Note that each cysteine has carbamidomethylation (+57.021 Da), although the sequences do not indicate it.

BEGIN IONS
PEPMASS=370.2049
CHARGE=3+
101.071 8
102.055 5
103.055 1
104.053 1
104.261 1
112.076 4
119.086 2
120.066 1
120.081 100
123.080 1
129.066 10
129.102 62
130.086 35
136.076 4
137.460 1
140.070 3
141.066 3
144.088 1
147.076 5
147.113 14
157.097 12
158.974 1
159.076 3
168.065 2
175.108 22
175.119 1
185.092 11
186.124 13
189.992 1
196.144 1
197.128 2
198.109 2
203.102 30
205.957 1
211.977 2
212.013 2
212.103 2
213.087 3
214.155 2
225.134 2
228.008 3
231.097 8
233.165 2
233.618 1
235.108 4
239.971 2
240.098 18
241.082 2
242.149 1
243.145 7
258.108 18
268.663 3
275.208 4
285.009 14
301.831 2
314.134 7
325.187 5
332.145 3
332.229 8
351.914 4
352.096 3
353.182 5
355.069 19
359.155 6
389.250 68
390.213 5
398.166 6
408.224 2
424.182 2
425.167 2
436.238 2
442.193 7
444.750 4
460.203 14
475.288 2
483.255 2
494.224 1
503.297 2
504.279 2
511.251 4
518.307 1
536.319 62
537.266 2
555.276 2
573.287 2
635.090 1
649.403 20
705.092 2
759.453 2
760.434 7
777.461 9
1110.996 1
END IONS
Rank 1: TTEQIFGGKK
Match confidence: firm
PTMs: none; Formula: C49H81N13O16; Precursor mass error: +0.4 ppm; Share of listed intensity explained: 77%; Backbone bonds with an ion: 9 of 9; Protein's organism: Synechocystis sp.
Identified fragments:
101.071,imm Q
102.055,imm E
120.081,imm F
129.102,y(1)-H2O
130.086,y(1)-NH3
147.113,y(1)
175.108,a(2)
185.092,b(2)-H2O
186.124,internal-GK
203.102,b(2)
213.087,internal-TE-H2O
214.155,internal-QI-CO
231.097,internal-TE
240.098,internal-EQ-H2O
242.149,internal-QI
243.145,internal-GGK
258.108,internal-EQ
268.663,y(5)++
275.208,y(2)
314.134,b(3)-H2O
332.145,b(3)
332.229,y(3)
359.155,internal-TEQ
389.250,y(4)
390.213,internal-FGGK
442.193,b(4)-H2O
444.750,y(8)-H2O++
460.203,b(4)
504.279,y(9)++
536.319,y(5)
555.276,b(5)-H2O
573.287,b(5)
649.403,y(6)
760.434,y(7)-NH3
777.461,y(7)

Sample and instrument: The origin of the sample is Synechocystis sp. PCC 6803. High-density culture, rhamnose induction 24 h, bead lysis, DDM solubilisation, anti-FLAG M2 co-IP, FLAG peptide elution; Lys-C/trypsin digestion, StageTip cleanup; EASY-nLC 1200 C18 36 min gradient, Q Exactive HF DDA top7 HCD. Conditions of this sample: strain: PCC 6803; material: cells; genotype: wild type with plasmid pVZ322S expressing Slr1079-3xFLAG; treatment: bait: Slr1079-3xFLAG; time: 24 h after rhamnose induction; medium: CD medium (high-density cultivation); extract: anti-FLAG co-immunoprecipitation eluate. The proteins were cleaved with trypsin. Acquisition instrument: Q Exactive HF. Fragment peaks have been charge-reduced to 1+ wherever their charge could be determined.